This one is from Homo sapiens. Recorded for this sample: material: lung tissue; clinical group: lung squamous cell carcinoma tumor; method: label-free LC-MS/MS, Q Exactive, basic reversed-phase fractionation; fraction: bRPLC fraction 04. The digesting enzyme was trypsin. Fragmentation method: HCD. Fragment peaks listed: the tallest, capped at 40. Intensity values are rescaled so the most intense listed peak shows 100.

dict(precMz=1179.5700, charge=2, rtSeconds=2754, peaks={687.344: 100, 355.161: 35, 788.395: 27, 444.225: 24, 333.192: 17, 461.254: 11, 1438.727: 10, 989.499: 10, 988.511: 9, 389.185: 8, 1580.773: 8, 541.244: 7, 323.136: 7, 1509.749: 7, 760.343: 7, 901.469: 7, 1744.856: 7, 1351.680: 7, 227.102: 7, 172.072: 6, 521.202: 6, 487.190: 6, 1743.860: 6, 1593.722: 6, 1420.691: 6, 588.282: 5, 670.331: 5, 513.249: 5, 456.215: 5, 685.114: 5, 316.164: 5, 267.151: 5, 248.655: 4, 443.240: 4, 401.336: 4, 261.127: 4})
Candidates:
  [Carbamyl]-QSNNKYAASSYLSLTPEQWK, probability 99%
Elemental formula: C104H156N28O35
Theoretical neutral mass: 2357.1288 Da
Error: -1.4 ppm
Backbone bonds with an ion: 13 of 19
Measured neutral mass: 2357.125 Da
Residues the ladder does not order: S2-N4, S10-L12, P16-E17, W19-K20
Annotated peaks: 333.19: y2, 461.25: y3, 687.34: y5, 788.40: y6, 901.47: y7, 988.51: y8, 1351.68: y11, 1438.73: y12, 1509.75: y13, 1580.77: y14, 1743.86: y15, 172.07: b1, 487.19: b4, 316.16: y2-17, 443.24: y3-18, 444.23: y3-17, 670.33: y5-17, 1420.69: y12-18, 760.34: b6-18, 227.10: internal-PE, 355.16: internal-PEQ, 541.24: internal-PEQW, 1744.86: y15 isotope